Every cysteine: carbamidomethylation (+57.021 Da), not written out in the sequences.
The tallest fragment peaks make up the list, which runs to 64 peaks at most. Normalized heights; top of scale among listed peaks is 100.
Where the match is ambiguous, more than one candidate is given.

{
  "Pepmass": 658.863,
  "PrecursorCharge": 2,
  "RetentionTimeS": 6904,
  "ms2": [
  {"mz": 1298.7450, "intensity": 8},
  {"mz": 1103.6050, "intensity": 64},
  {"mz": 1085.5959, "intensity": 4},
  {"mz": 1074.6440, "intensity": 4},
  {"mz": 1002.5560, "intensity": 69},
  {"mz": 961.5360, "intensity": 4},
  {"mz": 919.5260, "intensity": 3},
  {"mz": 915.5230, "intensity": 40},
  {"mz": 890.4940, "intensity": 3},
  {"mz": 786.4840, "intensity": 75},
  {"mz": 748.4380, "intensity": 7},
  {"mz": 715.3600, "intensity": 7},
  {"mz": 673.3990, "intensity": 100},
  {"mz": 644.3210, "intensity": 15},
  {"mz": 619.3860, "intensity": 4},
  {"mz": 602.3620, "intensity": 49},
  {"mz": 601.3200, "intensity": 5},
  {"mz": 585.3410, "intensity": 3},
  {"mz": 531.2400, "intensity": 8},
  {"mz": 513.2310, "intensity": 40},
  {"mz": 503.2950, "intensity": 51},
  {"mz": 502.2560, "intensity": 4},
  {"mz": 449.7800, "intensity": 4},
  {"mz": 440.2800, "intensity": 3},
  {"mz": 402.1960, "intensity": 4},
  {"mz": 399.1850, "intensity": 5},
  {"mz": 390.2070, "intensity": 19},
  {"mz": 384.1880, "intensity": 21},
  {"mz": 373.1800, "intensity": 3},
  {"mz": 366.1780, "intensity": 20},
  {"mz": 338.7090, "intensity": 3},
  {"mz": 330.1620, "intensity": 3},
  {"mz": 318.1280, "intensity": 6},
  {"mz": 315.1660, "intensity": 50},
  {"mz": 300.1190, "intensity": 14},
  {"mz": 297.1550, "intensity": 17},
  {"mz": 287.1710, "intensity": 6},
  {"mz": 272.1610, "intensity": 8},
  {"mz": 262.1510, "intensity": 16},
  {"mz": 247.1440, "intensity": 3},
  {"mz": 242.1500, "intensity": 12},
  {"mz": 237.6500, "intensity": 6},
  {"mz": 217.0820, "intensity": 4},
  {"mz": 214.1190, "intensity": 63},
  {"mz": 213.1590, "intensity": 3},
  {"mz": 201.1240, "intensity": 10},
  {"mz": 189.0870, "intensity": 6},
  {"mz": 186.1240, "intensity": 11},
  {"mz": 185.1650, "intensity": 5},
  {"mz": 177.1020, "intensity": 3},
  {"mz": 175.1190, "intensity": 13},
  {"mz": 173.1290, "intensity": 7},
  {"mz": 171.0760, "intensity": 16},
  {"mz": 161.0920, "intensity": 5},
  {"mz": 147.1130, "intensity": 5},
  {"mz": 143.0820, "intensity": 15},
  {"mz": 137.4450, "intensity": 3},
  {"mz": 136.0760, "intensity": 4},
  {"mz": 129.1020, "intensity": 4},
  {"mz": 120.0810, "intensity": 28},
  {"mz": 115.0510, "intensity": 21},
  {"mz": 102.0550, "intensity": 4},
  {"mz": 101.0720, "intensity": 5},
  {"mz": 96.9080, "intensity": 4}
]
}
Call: KDASLEELQKR (0.55); KDASELELQKR (0.30)
The order of two neighbouring residues is in doubt.
Measured neutral mass: 1315.711 Da
What each peak is, taking the likeliest candidate: y1 at 175.1190, y5 at 673.3990, y7 at 915.5230, y8 at 1002.5560, b3 at 315.1660, b4 at 402.1960, b6 at 644.3210, b3-H2O at 297.1550, b4-H2O at 384.1880, a3 at 287.1710, ASL internal at 272.1610, immonium Q at 101.0720, immonium E at 102.0550

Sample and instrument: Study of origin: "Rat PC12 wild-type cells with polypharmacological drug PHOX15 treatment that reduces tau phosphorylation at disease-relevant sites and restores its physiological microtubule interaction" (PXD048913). organism=Rattus norvegicus. The proteins had been digested by trypsin. Analysis was carried out on Q Exactive.